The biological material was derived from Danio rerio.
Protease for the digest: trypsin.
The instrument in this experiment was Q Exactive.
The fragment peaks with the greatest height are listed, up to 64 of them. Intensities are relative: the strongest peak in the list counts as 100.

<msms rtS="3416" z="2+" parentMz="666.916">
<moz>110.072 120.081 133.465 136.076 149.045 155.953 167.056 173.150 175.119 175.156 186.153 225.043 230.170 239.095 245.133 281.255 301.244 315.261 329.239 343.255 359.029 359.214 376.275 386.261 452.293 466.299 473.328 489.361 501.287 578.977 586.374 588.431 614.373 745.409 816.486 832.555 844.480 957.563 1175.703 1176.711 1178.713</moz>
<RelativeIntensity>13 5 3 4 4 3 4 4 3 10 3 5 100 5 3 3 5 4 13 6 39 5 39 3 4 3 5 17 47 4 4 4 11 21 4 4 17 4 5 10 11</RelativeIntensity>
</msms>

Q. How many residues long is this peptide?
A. The peptide is 8 residues long.

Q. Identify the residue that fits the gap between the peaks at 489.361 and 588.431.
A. Observed difference: 99.070. Matching residue: valine (V). Residue mass: 99.068.

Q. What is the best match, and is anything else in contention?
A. (tmt)-VGDIMVIK(tmt) (0.99)

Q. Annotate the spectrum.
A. 230.170 -> whole tag, 245.133 -> int IM, 301.244 -> a1, 329.239 -> b1, 376.275 -> y1, 386.261 -> b2, 489.361 -> y2, 501.287 -> b3, 586.374 -> a4, 588.431 -> y3, 614.373 -> b4, 745.409 -> b5, 816.486 -> a6, 832.555 -> y5, 844.480 -> b6, 957.563 -> b7

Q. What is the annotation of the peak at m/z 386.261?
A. The peak at m/z 386.261 is the ion b2, which here means the first 2 residues (VG), charge 1+.

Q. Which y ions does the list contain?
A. y1, y2, y3 and y5.